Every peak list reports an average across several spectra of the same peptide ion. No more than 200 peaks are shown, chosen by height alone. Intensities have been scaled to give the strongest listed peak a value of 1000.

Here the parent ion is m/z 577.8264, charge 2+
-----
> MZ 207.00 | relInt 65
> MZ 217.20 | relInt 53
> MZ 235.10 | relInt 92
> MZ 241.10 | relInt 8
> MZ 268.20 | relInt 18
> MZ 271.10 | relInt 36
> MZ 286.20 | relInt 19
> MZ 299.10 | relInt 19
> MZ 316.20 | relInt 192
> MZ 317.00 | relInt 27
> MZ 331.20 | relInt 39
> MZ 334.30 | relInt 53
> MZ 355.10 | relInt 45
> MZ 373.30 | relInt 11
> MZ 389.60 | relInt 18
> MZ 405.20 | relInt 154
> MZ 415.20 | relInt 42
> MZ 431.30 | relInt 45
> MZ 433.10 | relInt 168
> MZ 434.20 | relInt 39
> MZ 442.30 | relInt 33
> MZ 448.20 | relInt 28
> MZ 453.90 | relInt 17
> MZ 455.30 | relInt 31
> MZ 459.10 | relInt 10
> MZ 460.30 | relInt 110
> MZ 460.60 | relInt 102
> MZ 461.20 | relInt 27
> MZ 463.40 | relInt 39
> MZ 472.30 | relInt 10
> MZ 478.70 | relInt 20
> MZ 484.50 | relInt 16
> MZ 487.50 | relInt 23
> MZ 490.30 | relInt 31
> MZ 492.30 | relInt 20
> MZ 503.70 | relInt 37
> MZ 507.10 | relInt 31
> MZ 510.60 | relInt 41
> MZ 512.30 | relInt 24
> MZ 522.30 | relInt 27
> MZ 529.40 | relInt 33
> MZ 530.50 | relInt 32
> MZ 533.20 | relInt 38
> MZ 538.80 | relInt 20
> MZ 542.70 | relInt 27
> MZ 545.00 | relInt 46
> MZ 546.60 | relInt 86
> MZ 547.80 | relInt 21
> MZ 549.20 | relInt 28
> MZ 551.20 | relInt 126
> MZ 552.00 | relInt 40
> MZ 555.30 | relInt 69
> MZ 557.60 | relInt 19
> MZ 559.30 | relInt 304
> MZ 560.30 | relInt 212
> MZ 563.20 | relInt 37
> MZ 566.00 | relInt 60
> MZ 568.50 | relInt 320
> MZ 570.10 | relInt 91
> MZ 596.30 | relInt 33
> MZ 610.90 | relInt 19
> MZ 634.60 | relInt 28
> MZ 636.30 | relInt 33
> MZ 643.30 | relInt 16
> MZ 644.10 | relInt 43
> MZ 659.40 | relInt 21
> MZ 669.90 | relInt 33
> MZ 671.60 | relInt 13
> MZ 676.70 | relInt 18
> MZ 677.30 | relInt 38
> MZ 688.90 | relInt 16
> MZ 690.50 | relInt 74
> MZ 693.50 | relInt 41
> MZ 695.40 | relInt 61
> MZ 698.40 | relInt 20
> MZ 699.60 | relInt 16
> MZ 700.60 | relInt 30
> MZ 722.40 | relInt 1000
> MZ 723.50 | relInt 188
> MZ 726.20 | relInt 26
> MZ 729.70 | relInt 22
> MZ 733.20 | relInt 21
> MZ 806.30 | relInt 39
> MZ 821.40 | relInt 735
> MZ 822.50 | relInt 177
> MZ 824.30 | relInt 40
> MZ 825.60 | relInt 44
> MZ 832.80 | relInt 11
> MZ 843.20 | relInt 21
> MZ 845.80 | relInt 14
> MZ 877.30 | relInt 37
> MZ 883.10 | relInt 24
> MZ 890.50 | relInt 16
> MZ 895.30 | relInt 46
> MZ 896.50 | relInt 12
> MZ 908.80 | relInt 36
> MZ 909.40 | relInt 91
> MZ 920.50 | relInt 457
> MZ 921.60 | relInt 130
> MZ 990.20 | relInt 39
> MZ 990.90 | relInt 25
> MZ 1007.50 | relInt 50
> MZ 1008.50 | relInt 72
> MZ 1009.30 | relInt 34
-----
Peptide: FSVVYVEALK - 99%
Mods: none
Molecular formula: C56H87N11O15
Share of listed intensity explained: 62%
Cleavages seen: 8 of 9
Taxon: Schizosaccharomyces pombe
Fragment matches: 331.20 -> y3; 460.30 -> y4; 559.30 -> y5; 722.40 -> y6; 821.40 -> y7; 920.50 -> y8; 1007.50 -> y9; 235.10 -> b2; 334.30 -> b3; 433.10 -> b4; 596.30 -> b5; 695.40 -> b6; 824.30 -> b7; 1008.50 -> b9; 316.20 -> b3-H2O; 415.20 -> b4-H2O; 677.30 -> b6-H2O; 806.30 -> b7-H2O; 207.00 -> a2; 405.20 -> a4; 568.50 -> precursor-H2O 2+; 434.20 -> b4 isotope; 723.50 -> y6 isotope; 822.50 -> y7 isotope; 921.60 -> y8 isotope

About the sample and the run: Origin (species): Schizosaccharomyces pombe. How were the ions fragmented? By CID. Fragment masses are of low resolution, good to about 0.5 m/z.